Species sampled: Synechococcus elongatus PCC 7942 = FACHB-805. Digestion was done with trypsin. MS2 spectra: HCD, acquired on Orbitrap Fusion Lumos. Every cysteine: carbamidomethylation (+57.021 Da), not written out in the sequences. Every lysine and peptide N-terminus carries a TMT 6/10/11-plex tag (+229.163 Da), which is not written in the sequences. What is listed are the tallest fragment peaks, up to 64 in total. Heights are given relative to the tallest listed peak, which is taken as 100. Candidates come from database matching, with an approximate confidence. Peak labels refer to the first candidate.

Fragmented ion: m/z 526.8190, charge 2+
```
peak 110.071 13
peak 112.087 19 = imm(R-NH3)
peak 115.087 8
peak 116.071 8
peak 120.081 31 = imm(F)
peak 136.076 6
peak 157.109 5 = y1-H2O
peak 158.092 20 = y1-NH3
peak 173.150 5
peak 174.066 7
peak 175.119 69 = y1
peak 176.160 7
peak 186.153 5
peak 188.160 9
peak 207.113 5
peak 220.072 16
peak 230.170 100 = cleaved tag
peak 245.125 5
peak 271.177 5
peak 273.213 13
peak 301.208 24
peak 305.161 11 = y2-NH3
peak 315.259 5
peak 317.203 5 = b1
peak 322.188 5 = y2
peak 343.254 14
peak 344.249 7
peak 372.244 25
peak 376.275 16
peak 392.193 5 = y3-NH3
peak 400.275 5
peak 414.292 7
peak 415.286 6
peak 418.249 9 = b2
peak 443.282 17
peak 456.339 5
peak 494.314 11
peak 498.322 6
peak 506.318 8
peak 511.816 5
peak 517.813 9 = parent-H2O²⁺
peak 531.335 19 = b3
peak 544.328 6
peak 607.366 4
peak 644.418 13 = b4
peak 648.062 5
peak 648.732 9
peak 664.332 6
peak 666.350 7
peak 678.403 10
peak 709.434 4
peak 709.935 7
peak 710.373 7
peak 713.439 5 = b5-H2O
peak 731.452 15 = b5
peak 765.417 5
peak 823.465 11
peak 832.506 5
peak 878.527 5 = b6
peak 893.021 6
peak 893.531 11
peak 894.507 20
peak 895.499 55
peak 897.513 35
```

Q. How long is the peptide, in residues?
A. Number of residues: 7.

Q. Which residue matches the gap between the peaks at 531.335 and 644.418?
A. With a residue mass of 113.084, leucine or isoleucine (L/I) matches the gap of 113.083.

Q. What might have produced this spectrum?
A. STLLSFR [high, 99%]

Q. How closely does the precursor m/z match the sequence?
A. m/z calculated: 526.8187. Resulting error: +0.5 ppm.

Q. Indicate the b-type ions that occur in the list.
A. b1, b2, b3, b4, b5 and b6.

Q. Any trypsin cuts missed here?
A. Zero missed sites.